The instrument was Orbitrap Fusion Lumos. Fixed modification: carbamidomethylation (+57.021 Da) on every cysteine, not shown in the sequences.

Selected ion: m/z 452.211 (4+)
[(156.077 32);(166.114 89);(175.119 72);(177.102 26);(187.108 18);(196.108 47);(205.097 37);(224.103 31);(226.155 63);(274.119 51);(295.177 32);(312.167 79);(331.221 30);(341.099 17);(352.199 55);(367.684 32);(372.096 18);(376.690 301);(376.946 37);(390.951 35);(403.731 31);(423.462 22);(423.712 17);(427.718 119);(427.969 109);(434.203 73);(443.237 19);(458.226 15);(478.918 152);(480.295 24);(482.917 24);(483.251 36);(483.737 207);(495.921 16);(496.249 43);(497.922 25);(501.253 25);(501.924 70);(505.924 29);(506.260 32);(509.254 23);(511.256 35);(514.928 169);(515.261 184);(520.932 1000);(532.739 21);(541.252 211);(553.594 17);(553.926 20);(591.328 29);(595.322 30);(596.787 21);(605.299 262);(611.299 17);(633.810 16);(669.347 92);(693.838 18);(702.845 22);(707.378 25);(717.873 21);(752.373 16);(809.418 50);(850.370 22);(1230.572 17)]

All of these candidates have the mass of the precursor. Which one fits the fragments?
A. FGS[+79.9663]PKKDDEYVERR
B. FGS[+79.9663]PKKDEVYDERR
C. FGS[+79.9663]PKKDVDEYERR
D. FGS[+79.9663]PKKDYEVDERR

The answer is C, FGS[+79.9663]PKKDVDEYERR. A count of matched b and y ions gives 13 for A, 12 for B, 16 for C and 12 for D.

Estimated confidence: confident
Labelled peaks:
166.11 → y2²⁺
175.12 → y1
177.10 → a2
205.10 → b2
226.16 → int. PK
274.12 → b3-H3PO4
312.17 → y4²⁺
331.22 → y2
367.68 → y5-H2O²⁺
372.10 → b3
376.69 → y5²⁺
427.72 → parent-H3PO4⁴⁺
427.97 → parent-H3PO4⁴⁺ 13C
434.20 → y6²⁺
443.24 → y3-NH3
458.23 → int. KDVD
478.92 → y11³⁺
483.74 → y7²⁺
532.74 → y8-NH3²⁺
541.25 → y8²⁺
553.59 → y13³⁺
553.93 → y13³⁺ 13C
596.79 → y9-NH3²⁺
605.30 → y9²⁺
669.35 → y10²⁺
717.87 → y11²⁺
752.37 → y5
850.37 → y6-NH3